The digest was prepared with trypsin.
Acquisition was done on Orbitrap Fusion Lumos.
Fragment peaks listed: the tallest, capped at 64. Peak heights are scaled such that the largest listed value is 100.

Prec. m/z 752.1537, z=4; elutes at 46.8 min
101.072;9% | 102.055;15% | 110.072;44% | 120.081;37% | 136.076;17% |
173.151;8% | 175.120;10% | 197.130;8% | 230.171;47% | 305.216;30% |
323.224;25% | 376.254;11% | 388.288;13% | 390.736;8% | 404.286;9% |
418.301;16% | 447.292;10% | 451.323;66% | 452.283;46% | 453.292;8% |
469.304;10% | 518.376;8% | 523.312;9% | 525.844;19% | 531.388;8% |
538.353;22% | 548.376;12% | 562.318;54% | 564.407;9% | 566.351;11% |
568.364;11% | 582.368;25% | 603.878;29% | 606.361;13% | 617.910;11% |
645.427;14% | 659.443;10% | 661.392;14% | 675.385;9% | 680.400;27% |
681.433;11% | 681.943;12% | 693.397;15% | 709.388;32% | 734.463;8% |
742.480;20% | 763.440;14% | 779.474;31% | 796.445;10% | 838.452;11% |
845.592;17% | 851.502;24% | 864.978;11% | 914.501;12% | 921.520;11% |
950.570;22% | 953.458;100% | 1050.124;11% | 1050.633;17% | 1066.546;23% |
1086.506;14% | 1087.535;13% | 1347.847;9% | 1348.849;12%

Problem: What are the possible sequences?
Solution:
1) [TMTpro]-AADFEDLLSSQGFNAHK[TMTpro]DK[TMTpro] (90%)

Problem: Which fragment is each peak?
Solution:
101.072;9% [Q immonium] | 102.055;15% [E immonium] | 110.072;44% [H immonium] | 120.081;37% [F immonium] | 136.076;17% [none] |
173.151;8% [none] | 175.120;10% [none] | 197.130;8% [none] | 230.171;47% [none] | 305.216;30% [whole tag] |
323.224;25% [none] | 376.254;11% [b1] | 388.288;13% [none] | 390.736;8% [none] | 404.286;9% [none] |
418.301;16% [none] | 447.292;10% [b2] | 451.323;66% [y1] | 452.283;46% [none] | 453.292;8% [none] |
469.304;10% [none] | 518.376;8% [none] | 523.312;9% [none] | 525.844;19% [none] | 531.388;8% [none] |
538.353;22% [none] | 548.376;12% [none] | 562.318;54% [b3] | 564.407;9% [none] | 566.351;11% [y2] |
568.364;11% [y4^2+] | 582.368;25% [none] | 603.878;29% [y5^2+] | 606.361;13% [none] | 617.910;11% [none] |
645.427;14% [none] | 659.443;10% [none] | 661.392;14% [none] | 675.385;9% [none] | 680.400;27% [none] |
681.433;11% [none] | 681.943;12% [none] | 693.397;15% [none] | 709.388;32% [b4] | 734.463;8% [none] |
742.480;20% [none] | 763.440;14% [none] | 779.474;31% [none] | 796.445;10% [none] | 838.452;11% [none] |
845.592;17% [none] | 851.502;24% [none] | 864.978;11% [none] | 914.501;12% [none] | 921.520;11% [none] |
950.570;22% [none] | 953.458;100% [b6] | 1050.124;11% [none] | 1050.633;17% [none] | 1066.546;23% [b7] |
1086.506;14% [none] | 1087.535;13% [none] | 1347.847;9% [none] | 1348.849;12% [none]